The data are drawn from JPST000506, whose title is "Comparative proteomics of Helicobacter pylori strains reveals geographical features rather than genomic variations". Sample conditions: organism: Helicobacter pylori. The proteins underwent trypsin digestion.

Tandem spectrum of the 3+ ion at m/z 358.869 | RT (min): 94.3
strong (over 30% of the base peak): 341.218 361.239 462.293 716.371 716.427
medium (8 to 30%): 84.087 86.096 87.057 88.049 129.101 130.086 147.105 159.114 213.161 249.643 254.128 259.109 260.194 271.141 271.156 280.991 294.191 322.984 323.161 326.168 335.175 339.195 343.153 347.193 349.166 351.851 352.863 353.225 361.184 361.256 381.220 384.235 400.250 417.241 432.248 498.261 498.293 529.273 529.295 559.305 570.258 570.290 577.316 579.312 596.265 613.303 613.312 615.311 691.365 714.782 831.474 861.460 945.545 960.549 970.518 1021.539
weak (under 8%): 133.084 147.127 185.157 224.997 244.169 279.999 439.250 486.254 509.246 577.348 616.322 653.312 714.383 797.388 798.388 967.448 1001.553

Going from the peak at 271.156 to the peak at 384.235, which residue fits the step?
Here the gap is 113.079, a match for leucine or isoleucine (L/I) with its residue mass of 113.084.

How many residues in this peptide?
Peptide length = 9 residues.

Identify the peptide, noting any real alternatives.
1. NRLNDTTLK, 0.99

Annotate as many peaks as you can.
y2 at 260.194 | y3 at 361.239 | y4 at 462.293 | y5 at 577.316 | y6 at 691.365 | y8 at 960.549 | b2 at 271.156 | b3 at 384.235 | b4 at 498.293 | b4++ at 249.643 | b5 at 613.303 | y1-H2O at 129.101 | y1-NH3 at 130.086 | y5-H2O at 559.305 | b2-NH3 at 254.128 | b5-NH3 at 596.265 | b6-NH3++ at 349.166 | b7-H2O at 797.388 | b7-NH3 at 798.388 | a1 at 87.057 | parent-H2O+++ at 352.863 | imm. L/I at 86.096

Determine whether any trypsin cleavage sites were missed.
1, on the C-terminal side of R2.

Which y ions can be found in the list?
y2, y3, y4, y5, y6 and y8.

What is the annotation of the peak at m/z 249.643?
At m/z 249.643: b4++, corresponding to the first 4 residues (NRLN), charge 2+.

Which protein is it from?
Glucose-6-phosphate isomerase (pgi, O25781, Helicobacter pylori), residues 51 to 59.